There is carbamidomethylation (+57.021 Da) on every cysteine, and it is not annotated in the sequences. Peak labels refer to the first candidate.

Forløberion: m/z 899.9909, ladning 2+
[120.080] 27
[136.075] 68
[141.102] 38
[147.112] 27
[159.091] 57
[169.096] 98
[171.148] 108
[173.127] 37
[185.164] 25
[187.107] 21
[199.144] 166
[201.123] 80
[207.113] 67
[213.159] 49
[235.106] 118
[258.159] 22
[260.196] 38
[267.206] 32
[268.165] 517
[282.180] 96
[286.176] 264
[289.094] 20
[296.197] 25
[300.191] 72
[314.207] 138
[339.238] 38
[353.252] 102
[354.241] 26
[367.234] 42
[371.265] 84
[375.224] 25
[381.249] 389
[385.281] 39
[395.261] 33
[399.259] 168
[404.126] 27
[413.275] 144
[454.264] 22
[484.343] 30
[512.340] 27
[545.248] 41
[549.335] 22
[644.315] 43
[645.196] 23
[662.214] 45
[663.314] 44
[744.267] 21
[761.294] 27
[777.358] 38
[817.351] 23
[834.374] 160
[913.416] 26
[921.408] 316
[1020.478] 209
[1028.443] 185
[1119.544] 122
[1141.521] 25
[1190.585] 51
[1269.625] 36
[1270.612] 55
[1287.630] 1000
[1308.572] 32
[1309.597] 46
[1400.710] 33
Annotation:
- y1 +K, 147.112
- y2 +L, 260.196
- y3 +D, 375.224
- y5 +CQ, 663.314
- y6 +N, 777.358
- y7 +G, 834.374
- y8 +S, 921.408
- y9 +V, 1020.478
- y10 +V, 1119.544
- y11 +A, 1190.585
- y12 +P, 1287.630
- y12^2, 644.315
- y13 +I, 1400.710
- b2 +VV, 199.144
- b3 +S, 286.176
- b4 +L, 399.259
- b5 +I, 512.340
- y7-17, 817.351
- y12-18, 1269.625
- y12-17, 1270.612
- b3-18, 268.165
- b4-18, 381.249
- a2, 171.148
- a4, 371.265
- int PA-28, 141.102
- int PA, 169.096
- int SL-28, 173.127
- int VS, 187.107
- int SL, 201.123
- int IPA, 282.180
- int CQ, 289.094
- int SLI-18, 296.197
- int VSL, 300.191
- int SLI, 314.207
- int PAVV, 367.234
- int LIPA, 395.261
- int VSLI, 413.275
- int PAVVS, 454.264
Rank 1: VVSLIPAVVSGNCQDLK, probability 0.99
Formula: C78H135N21O25S; Calculated monoisotopic mass: 1797.9659 Da; Precursor error: +0.8 ppm; Backbone bonds with an ion: 14 of 16; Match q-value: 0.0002; Residues whose order the peaks leave open: C13-Q14

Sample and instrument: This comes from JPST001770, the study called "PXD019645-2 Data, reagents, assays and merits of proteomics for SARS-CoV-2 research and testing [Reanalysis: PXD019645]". The protease here was trypsin. The measurements were made on Orbitrap Fusion Lumos.